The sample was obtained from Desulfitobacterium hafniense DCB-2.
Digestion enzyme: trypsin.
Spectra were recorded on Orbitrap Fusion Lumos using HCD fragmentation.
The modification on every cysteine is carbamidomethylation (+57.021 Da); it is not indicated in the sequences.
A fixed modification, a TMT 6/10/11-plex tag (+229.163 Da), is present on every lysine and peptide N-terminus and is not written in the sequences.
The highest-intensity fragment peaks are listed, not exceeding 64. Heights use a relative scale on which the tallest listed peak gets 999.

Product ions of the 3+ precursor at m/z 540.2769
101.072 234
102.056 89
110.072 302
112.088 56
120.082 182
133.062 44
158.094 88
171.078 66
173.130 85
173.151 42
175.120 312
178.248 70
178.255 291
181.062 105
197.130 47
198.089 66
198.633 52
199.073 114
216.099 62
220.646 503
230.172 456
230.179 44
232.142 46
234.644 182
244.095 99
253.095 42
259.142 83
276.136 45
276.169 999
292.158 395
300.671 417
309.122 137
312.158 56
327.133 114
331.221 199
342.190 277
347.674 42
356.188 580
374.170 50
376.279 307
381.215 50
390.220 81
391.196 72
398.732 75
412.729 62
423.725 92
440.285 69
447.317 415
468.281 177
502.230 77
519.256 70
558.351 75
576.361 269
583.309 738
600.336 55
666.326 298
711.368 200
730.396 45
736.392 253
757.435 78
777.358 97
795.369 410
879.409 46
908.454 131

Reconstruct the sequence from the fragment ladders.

Precursor at m/z 540.2769 and 3+, hence neutral mass 1617.809 Da.

The y-ion series, read from the C-terminus, with a start of 19.018 (water plus a proton):
y1 175.120: +156.102 = R
y2 276.169: +101.049 = T
y3 391.196: +115.027 = D
y4 519.256: +128.060 = Q
y5 666.326: +147.070 = F
y6 795.369: +129.043 = E
y7 908.454: +113.085 = L/I
Last y -> MH+ (whole peptide): 710.36 = an unassigned stretch

In the b series, reading runs from the N-terminus and begins at a proton (1.007):
b1 331.221: +330.214 = T with the terminal +229.16
b2 468.281: +137.060 = H
b3 583.309: +115.028 = D
b4 711.368: +128.059 = Q

The spectrum is assigned to THDQIEFQDTR, calculated mass 1617.795 Da. The ladders do not distinguish L from I.

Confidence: 0.99
Explained peaks:
276.169	y2
583.309	b3
356.188	b4^2+
230.172	whole tag
795.369	y6
292.158	b3^2+
175.120	y1
110.072	Imm-H
666.326	y5
101.072	Imm-Q
711.368	b4
331.221	b1
120.082	Imm-F
234.644	b2^2+
468.281	b2
908.454	y7
244.095	internal DQ
777.358	y6-18
102.056	Imm-E
158.094	y1-17
259.142	y2-17
502.230	y4-17
391.196	y3
519.256	y4
440.285	a2
216.099	internal DQ-28
412.729	b5^2+
112.088	Imm-R-17
374.170	y3-17
276.136	internal FQ
347.674	b4-17^2+
253.095	internal HD